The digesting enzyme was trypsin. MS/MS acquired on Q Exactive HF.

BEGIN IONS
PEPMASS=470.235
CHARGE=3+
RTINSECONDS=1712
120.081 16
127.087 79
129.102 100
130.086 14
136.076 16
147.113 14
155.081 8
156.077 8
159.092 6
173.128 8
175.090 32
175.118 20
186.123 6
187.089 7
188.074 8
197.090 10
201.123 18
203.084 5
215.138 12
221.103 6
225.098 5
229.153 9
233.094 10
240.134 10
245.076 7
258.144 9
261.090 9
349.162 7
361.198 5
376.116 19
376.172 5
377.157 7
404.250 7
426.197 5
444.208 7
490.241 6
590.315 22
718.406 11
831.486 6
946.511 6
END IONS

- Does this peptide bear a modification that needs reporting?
  The answer is no.

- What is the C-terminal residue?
  Lysine, symbol K.

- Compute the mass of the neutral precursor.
  A neutral mass of 1407.683 Da follows from (m/z − 1.00728) × 3.

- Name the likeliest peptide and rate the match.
  AMMEDLKGEKEK
Conf.: very likely, 90%
Could also be: -

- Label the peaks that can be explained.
  147.113	y1
404.250	y3
590.315	y5
718.406	y6
831.486	y7
946.511	y8
203.084	b2
129.102	y1-H2O
130.086	y1-NH3
258.144	y2-H2O
175.090	a2
376.116	internal MED
444.208	internal GEKE

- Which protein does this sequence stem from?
  Hydrophobic surface binding protein A-domain-containing protein (ALT_0314, A0AAN6BRX2, Aspergillus lentulus), residues 127 to 138.

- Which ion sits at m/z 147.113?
  m/z 147.113: y1, the last residue (K), charge 1+.

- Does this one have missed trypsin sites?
  Number missed: 2, directly after K7 and K10.